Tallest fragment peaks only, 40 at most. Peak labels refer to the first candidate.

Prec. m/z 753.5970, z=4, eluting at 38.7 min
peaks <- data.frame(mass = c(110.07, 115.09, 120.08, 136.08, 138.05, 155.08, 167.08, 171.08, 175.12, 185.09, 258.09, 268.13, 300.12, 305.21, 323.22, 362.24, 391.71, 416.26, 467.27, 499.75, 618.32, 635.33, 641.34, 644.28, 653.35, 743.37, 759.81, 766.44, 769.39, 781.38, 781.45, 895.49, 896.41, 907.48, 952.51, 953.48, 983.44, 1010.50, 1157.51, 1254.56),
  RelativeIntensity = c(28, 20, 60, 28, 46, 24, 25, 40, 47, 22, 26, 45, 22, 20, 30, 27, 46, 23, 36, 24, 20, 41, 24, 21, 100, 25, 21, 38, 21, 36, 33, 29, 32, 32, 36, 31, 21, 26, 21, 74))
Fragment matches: y1 +R (175.12), y3 +LQ (416.26), y5 +SD (618.32), y6 +Y (781.38), y7 +D (896.41), y8 +S (983.44), y10 +SS (1157.51), y11 +P (1254.56), b4-H2O (635.33), Y immonium (136.08), intact tag (305.21)
Peptide call: [TMTpro]-SSSSVTTSETQPC[Carbamidomethyl]TPSSSDYSDLQR
Posterior probability: 0.90
Not ruled out: none close
Mods: a TMTpro tag on the N-terminus and carbamidomethylation on C13
Formula: C115[13C]7H196N32[15N]2O52S
Precursor mass error: -1.5 ppm
Matched intensity: 27%
Bond coverage: 8 of 24
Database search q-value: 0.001
Organism: Homo sapiens

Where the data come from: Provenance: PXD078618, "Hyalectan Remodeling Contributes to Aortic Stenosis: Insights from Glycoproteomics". Sample: Homo sapiens. Sample details: material: aortic valve leaflet; extract: guanidine HCl extract, glycopeptide enriched (HILIC-Z); multiplexed groups: control valve, noncalcified and calcified regions of diseased valve, pooled reference. Proteolytic enzyme: trypsin. Instrument used: Orbitrap Ascend. Fragmentation used: HCD.